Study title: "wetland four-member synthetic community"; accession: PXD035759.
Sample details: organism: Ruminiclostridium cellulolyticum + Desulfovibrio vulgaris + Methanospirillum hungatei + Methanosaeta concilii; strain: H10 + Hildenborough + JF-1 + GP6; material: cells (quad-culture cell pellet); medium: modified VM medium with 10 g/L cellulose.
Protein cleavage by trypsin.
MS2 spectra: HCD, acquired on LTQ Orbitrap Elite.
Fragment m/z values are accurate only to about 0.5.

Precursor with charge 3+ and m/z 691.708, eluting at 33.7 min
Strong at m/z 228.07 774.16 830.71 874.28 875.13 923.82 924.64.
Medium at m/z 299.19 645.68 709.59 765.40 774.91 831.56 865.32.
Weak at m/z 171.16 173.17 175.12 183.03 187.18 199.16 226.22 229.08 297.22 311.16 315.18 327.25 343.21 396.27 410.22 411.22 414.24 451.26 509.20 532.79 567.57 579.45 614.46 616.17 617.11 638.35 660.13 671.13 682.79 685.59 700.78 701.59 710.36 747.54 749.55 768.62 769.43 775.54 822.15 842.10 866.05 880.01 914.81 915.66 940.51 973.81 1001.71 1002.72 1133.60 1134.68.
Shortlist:
- AGVVSIEQRPGTEAVQLYR [firm, 99%]
Calculated mass: 2072.1015 Da | Explained intensity: 59% | Bonds covered: 9 of 18 | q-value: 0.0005 | From protein: SLH domain-containing protein (Ccel_0288, B8I595) | Residues: 705-723 | Precursor neutral mass: 2072.102 Da
Fragment annotation: 175.12 = y1, 1133.60 = y10, 645.68 = y11^2, 709.59 = y12^2, 774.16 = y13^2, 830.71 = y14^2, 874.28 = y15^2, 923.82 = y16^2, 1001.71 = y18^2, 228.07 = b3, 327.25 = b4, 414.24 = b5, 299.19 = a4, 1134.68 = y10 M+1